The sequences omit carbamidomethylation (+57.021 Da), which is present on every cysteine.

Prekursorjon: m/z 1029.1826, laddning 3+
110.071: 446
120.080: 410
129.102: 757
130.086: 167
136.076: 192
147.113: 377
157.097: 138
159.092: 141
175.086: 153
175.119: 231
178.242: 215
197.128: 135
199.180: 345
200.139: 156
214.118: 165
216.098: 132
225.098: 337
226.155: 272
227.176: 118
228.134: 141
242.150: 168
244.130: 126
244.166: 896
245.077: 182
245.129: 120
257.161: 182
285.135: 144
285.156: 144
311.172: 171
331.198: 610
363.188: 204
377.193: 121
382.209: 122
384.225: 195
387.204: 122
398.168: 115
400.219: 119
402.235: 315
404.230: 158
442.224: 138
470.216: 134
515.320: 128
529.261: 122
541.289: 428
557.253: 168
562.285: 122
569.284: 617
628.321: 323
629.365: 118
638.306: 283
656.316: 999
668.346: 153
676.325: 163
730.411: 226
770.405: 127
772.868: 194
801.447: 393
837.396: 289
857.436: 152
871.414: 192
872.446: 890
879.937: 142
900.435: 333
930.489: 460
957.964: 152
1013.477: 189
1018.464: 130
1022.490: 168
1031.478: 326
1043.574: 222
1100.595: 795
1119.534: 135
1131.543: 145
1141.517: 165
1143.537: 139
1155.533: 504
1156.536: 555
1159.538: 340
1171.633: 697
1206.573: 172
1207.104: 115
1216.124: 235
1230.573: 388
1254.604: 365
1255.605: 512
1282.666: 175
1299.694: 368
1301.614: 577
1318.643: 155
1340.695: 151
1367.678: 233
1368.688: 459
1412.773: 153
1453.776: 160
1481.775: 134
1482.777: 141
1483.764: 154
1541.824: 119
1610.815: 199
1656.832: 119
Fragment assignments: imm H 110.071, imm F 120.080, a2 129.102, y1-17 130.086, y1 147.113, b2 157.097, int. AK 200.139, b3 214.118, int. TN 216.098, int. HS 225.098, y2-18 226.155, int. NI 228.134, int. LQ 242.150, int. KD 244.130, y2 244.166, int. DE 245.077, int. PF 245.129, a4 257.161, int. FH 285.135, b4 285.156, y3 331.198, y4-18 384.225, int. ATNI 400.219, y4 402.235, y5 515.320, a6 541.289, b6 569.284, a7 628.321, y6 629.365, b7-18 638.306, b7 656.316, y7 730.411, b15^2+ 772.868, y8 801.447, b16^2+ 837.396, b9 900.435, y9 930.489, b18^2+ 957.964, b10 1031.478, y10 1043.574, y11 1100.595, a11 1131.543, b11-18 1141.517, b11 1159.538, y12 1171.633, y23-17^2+ 1207.104, b12 1230.573, y13-17 1282.666, y13 1299.694, b13 1301.614, y14 1412.773, y15 1541.824, y16 1656.832
Best hit: VGGAFHSPFMQAAKDELQAGIEATNIASPK, confident
Modified residues: none
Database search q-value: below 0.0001
From protein: Malonyl CoA-acyl carrier protein transacylase (fabD, A0A0H5B1Y7)
Residues: 193-222
Precursor neutral mass: 3084.526 Da
Order not shown by the fragments: V1-G2, F5-H6, P8-F9
Apparently also in the isolation window: IITDYRDYDVLIEGNTDNVPVNAQSEK [z=3] - b2 227.176, y3 363.188, y5 562.285, y6 676.325, y8 872.446, b9 1155.533, b10 1254.604, b11 1367.678

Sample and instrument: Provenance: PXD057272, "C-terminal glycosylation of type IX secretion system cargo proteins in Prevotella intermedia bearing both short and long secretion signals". The sample derives from Prevotella intermedia ATCC 25611 = DSM 20706. Conditions of this sample: strain: ATCC 25611; medium: brain-heart infusion and tryptic soy broth with hemin, vitamin K and cysteine; time: 24 h growth. Cleaved with trypsin. Which instrument? Orbitrap Fusion Lumos.